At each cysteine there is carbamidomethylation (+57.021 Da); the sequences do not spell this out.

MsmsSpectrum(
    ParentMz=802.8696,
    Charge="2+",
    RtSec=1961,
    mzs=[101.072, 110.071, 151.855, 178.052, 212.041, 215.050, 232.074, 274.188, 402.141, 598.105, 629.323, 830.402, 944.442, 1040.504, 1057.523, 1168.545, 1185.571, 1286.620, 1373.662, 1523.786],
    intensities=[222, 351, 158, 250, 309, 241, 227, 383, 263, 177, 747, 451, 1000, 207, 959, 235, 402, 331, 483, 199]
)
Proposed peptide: ACSTQLNSNPEEVR 99%
Molecular formula: C63H105N21O26S
Monoisotopic mass: 1603.7260 Da
Mass error: -0.9 ppm
Share of listed intensity explained: 78%
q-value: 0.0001
Observed mass: 1603.725 Da
Ions assigned: y8 944.442 | y9 1057.523 | y5 629.323 | y12 1373.662 | y7 830.402 | y10 1185.571 | y2 274.188 | y11 1286.620 | b4-H2O 402.141 | y10-NH3 1168.545 | b2 232.074 | Imm-Q 101.072 | y9-NH3 1040.504

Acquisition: The proteins were cleaved with trypsin. The measurements used Q Exactive as the mass spectrometer and HCD for fragmentation.